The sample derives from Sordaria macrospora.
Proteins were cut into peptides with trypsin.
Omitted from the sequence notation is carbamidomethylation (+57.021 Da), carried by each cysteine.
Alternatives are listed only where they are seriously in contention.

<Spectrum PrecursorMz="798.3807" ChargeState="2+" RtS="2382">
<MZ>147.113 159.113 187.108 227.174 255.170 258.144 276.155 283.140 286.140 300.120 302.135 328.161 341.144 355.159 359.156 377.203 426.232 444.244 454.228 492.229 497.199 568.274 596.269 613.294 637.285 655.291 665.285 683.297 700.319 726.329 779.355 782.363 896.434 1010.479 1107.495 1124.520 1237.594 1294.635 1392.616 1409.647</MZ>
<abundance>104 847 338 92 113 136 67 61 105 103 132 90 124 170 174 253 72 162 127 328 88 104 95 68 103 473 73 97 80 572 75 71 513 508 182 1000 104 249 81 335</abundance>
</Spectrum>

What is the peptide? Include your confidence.
SVDGLNNVAAYDTEK
Assignment confidence: 99%

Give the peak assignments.
ion	m/z
y10	1124.520
a2	159.113
y6	726.329
y8	896.434
y9	1010.479
y5	655.291
b2	187.108
y13	1409.647
y4	492.229
y3	377.203
y12	1294.635
y10-NH3	1107.495
b4	359.156
y2-H2O	258.144
b3	302.135
b5-H2O	454.228
b4-H2O	341.144
int DGL	286.140
b6-H2O	568.274
y11	1237.594
y1	147.113
y5-H2O	637.285
b7-NH3	683.297
int NNV	328.161
y13-NH3	1392.616
b7	700.319
y7-H2O	779.355
b8-NH3	782.363
y2	276.155

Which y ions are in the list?
y1, y2, y3, y4, y5, y6, y8, y9, y10, y11, y12 and y13.

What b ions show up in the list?
b2, b3, b4 and b7.